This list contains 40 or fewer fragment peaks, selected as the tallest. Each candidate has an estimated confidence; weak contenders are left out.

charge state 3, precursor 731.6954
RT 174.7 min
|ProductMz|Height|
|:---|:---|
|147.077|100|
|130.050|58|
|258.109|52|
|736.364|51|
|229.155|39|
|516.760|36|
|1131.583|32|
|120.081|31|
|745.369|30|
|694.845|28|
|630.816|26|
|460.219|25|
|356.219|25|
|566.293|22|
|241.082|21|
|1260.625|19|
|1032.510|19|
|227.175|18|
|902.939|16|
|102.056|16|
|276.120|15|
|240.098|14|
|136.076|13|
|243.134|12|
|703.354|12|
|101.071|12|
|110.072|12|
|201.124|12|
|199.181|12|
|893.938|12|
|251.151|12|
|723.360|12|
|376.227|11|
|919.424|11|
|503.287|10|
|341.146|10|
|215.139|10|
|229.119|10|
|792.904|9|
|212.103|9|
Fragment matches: y1 +Q (147.077); y2 +E (276.120); b2 +HL (251.151); b6 (703.354); b8 +SE (919.424); b8^2 (460.219); b9 +L (1032.510); b9^2 (516.760); b10 +V (1131.583); b10^2 (566.293); b11 +E (1260.625); b11^2 (630.816); b12^2 +Q (694.845); b13^2 +T (745.369); b16^2 +LSD (902.939); y1-NH3 (130.050); y2-H2O (258.109); b13-H2O^2 (736.364); b14-H2O^2 (792.904); b16-H2O^2 (893.938); internal LS (201.124); internal TL (215.139); internal VE (229.119); internal EL (243.134); imm Q (101.071); imm E (102.056); imm H (110.072)
Assignment: HLSDHLSELVEQTLSDLEQ, firm, 99%
Mods: none | Elemental formula: C93H149N25O36 | Theoretical neutral mass: 2192.0597 Da | Precursor error: +2.1 ppm | Matched intensity: 75% | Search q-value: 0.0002 | Cleavage: one end was not made by the enzyme

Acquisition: Sample conditions: organism: Gallus gallus; fraction: high-pH fraction 7. Proteolysis: trypsin. Data were collected with HCD fragmentation on Q Exactive.